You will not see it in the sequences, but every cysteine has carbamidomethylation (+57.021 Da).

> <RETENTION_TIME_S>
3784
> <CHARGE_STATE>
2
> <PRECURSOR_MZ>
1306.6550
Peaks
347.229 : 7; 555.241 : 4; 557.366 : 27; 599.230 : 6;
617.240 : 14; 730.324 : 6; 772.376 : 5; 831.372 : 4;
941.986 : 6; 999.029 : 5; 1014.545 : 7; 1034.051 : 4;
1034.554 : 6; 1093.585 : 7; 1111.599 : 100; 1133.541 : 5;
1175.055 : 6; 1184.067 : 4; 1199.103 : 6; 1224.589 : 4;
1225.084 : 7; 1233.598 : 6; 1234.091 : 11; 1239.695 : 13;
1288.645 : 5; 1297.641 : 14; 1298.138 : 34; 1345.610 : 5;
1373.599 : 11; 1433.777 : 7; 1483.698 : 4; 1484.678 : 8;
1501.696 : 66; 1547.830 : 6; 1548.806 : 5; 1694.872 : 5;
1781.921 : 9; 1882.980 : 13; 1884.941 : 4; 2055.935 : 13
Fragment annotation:
- y3, 347.229
- y5, 557.366
- y10, 1014.545
- y11, 1111.599
- y12, 1239.695
- y14, 1433.777
- y15, 1547.830
- y16, 1694.872
- y17, 1781.921
- y18, 1882.980
- y18^2, 941.986
- y20^2, 1034.051
- b6, 617.240
- b7, 730.324
- b8, 831.372
- b13, 1373.599
- b14, 1501.696
- b20, 2055.935
- b22^2, 1133.541
- b23^2, 1184.067
- b24^2, 1233.598
- y11-H2O, 1093.585
- b6-H2O, 599.230
- b14-H2O, 1483.698
- b14-NH3, 1484.678
- b23-H2O^2, 1175.055
- b24-H2O^2, 1224.589
- b24-NH3^2, 1225.084
- a13, 1345.610
- prec-H2O^2, 1297.641
- prec-NH3^2, 1298.138
- int(PPGSSE), 555.241
- y20^2 M+1, 1034.554
- b24^2 M+1, 1234.091
Leading candidate: SEAEEAITSFNGHKPPGSSEPITVK
ID confidence: very strong
Precursor error: +7.2 ppm
Bond coverage: 14 of 24
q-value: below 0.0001
Protein's organism: Homo sapiens
Measured neutral mass: 2611.295 Da

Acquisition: The origin of the sample is Homo sapiens. Recorded for this sample: material: cells; extract: anti-Flag immunoprecipitation. Enzyme: trypsin. The spectra come from Q Exactive HF, and fragmentation was by HCD.